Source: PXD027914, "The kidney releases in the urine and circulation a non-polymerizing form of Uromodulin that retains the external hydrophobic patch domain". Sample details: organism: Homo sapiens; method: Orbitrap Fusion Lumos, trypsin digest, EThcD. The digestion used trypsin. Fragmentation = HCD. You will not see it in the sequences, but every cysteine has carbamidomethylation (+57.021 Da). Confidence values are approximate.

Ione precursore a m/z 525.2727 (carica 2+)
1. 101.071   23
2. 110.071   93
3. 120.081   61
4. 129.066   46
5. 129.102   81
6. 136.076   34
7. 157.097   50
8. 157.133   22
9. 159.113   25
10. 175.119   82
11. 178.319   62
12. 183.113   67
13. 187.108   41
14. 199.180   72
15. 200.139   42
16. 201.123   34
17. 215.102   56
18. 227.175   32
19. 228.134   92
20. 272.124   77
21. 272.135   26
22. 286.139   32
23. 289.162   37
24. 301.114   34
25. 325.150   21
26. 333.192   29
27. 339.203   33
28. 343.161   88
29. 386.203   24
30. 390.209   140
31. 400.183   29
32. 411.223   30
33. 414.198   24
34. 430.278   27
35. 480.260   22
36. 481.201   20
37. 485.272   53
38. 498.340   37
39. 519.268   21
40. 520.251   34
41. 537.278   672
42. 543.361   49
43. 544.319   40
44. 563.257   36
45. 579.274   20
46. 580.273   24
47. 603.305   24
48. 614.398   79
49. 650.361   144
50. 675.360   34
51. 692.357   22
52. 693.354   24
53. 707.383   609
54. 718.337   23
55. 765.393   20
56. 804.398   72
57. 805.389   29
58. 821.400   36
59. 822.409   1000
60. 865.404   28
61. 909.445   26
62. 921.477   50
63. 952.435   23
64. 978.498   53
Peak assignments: 822.409 y7 | 537.278 y4 | 707.383 y6 | 650.361 y5 | 390.209 y3 | 228.134 b3 | 343.161 b4 | 175.119 y1 | 129.102 int GV-CO | 272.124 int GVD | 804.398 y7-H2O | 120.081 imm F | 215.102 int VD | 978.498 y9 | 157.097 int GV | 921.477 y8 | 129.066 b2 | 200.139 a3 | 187.108 int VD-CO | 289.162 y2 | 520.251 y4-NH3 | 286.139 int DGI | 805.389 y7-NH3 | 400.183 b5 | 272.135 y2-NH3 | 101.071 a2 | 325.150 b4-H2O | 519.268 y4-H2O
Putative IDs:
  AGVDGIFTNR 99%
Molecular formula: C45H72N14O15
Share of listed intensity explained: 74%
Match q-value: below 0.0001
Precursor neutral mass: 1048.531 Da
Order not fixed by the main ion series: none
Probable co-eluting peptide: YRNETSGGDLFWK [z=3] - 333.192 y2 | 480.260 y3 | 563.257 b4 | 765.393 y6 | 909.445 y8